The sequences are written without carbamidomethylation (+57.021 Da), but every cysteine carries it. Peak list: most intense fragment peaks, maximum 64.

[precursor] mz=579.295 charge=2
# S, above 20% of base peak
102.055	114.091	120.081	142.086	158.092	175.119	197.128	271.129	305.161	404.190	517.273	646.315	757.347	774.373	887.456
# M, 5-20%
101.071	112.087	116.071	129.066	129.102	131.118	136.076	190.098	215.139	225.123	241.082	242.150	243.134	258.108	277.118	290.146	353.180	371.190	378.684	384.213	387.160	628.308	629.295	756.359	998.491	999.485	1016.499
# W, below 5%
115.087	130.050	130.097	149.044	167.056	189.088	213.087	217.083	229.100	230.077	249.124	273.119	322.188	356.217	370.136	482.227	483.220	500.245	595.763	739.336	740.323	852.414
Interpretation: [+42.0106]-VELQELNDR
Estimated confidence: 99%
Elemental formula: C48H80N14O19
Monoisotopic mass: 1156.5724 Da
Bond coverage: 8 of 8
Precursor neutral mass: 1156.575 Da
Annotation: [(101.071, "imm(Q)"), (102.055, "imm(E)"), (112.087, "imm(R-NH3)"), (114.091, "a1"), (142.086, "b1"), (158.092, "y1-NH3"), (175.119, "y1"), (230.077, "int ND"), (242.150, "int LQ"), (243.134, "a2"), (258.108, "int QE"), (271.129, "b2"), (273.119, "y2-NH3"), (290.146, "y2"), (353.180, "int ELQ-H2O"), (356.217, "a3"), (371.190, "int ELQ"), (378.684, "y6-H2O^2"), (384.213, "b3"), (387.160, "y3-NH3"), (404.190, "y3"), (500.245, "y4-NH3"), (517.273, "y4"), (628.308, "y5-H2O"), (646.315, "y5"), (756.359, "y6-H2O"), (757.347, "y6-NH3"), (774.373, "y6"), (887.456, "y7"), (998.491, "y8-H2O"), (1016.499, "y8")]

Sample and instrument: The sample was prepared from Homo sapiens. Sample details: run type: fraction series; material: post-mortem brain tissue; clinical group: dementia; fraction: ERLIC fraction 15. Cleavage enzyme: trypsin. MS/MS fragmentation: HCD.